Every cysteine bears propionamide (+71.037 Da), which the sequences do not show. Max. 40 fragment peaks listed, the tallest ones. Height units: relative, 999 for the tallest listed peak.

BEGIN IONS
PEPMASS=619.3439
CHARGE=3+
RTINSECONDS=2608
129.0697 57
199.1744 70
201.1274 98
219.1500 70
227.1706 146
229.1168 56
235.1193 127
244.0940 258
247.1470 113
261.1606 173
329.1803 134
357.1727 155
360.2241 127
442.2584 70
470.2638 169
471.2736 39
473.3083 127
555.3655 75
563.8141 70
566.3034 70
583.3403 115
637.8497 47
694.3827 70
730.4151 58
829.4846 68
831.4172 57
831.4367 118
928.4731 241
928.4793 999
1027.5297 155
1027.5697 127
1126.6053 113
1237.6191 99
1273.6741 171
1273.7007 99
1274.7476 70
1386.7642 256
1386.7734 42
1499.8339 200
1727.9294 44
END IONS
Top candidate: GADILIFVVPHQFIMR
Conf.: 99%
PTMs: none
Precursor mass error: -4.3 ppm
Share of listed intensity explained: 64%
Bond coverage: 10 of 15
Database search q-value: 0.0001
Precursor neutral mass: 1855.010 Da
Assigned peaks: y7 = 928.48 | b3 = 244.09 | y12 = 1499.83 | int(IF) = 261.16 | b5 = 470.26 | b4 = 357.17 | a4 = 329.18 | int(PH) = 235.12 | y8 = 1027.57 | y6 = 831.44 | b6 = 583.34 | int(FV) = 247.15 | y9 = 1126.61 | y10 = 1273.70 | int(FV-CO) = 219.15 | y9++ = 563.81 | y4 = 566.30 | y5 = 694.38 | b8 = 829.48 | b7 = 730.42 | int(DI) = 229.12 | y11 = 1386.77

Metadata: The biological material was derived from Dicentrarchus labrax. Conditions of this sample: run type: pooled QC. The protease used was trypsin. The experiment used TripleTOF 5600 as its mass spectrometer.